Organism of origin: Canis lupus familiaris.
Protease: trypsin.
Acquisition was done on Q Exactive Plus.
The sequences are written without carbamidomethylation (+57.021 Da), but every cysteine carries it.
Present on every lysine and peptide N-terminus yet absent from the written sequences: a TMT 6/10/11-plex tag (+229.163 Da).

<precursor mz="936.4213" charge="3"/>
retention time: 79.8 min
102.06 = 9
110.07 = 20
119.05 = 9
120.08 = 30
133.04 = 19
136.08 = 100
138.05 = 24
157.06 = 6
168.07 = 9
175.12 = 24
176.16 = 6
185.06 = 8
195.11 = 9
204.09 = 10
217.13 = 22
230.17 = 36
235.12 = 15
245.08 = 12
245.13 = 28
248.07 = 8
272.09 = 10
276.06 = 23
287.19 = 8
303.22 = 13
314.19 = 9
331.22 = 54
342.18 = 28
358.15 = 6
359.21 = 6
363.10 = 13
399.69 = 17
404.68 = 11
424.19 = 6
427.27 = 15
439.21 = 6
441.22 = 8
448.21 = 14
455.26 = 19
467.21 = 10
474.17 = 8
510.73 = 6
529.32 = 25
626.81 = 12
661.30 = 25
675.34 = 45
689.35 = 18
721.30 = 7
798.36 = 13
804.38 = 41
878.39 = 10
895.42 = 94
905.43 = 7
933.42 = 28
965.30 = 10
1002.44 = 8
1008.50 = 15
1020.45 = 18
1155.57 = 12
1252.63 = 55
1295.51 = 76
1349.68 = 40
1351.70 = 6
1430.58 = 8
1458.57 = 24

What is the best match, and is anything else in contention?
TPTCDESCDYPPFLPHGYHER [confident]

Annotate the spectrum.
| m/z | ion |
|---|---|
| 102.06 | Imm-E |
| 110.07 | Imm-H |
| 120.08 | Imm-F |
| 133.04 | Imm-C(cam) |
| 136.08 | Imm-Y |
| 175.12 | y1 |
| 195.11 | int PP |
| 217.13 | int PF-CO |
| 230.17 | cleaved tag |
| 235.12 | int PH |
| 245.08 | int DE |
| 245.13 | int PF |
| 248.07 | int SC |
| 276.06 | int CD |
| 303.22 | a1 |
| 331.22 | b1 |
| 342.18 | int PPF |
| 358.15 | int HGY |
| 363.10 | int SCD |
| 399.69 | y6++ |
| 424.19 | y3-NH3 |
| 439.21 | y7-H2O++ |
| 441.22 | y3 |
| 448.21 | y7++ |
| 455.26 | int PPFL |
| 529.32 | b3 |
| 626.81 | y10++ |
| 661.30 | y5 |
| 675.34 | y11++ |
| 689.35 | b4 |
| 721.30 | int PHGYHE |
| 798.36 | y6 |
| 804.38 | b5 |
| 878.39 | y7-NH3 |
| 895.42 | y7 |
| 905.43 | a6 |
| 933.42 | b6 |
| 1002.44 | y16++ |
| 1008.50 | y8 |
| 1020.45 | b7 |
| 1155.57 | y9 |
| 1252.63 | y10 |
| 1295.51 | b9 |
| 1349.68 | y11 |
| 1430.58 | a10 |
| 1458.57 | b10 |

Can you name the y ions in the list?
y1, y3, y5, y6, y7, y8, y9, y10, y11 and y16.

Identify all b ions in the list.
b1, b3, b4, b5, b6, b7, b9 and b10.

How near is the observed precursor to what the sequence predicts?
The mass error is +3.6 ppm, as the calculated m/z is 936.4179.

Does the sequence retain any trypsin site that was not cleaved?
None present.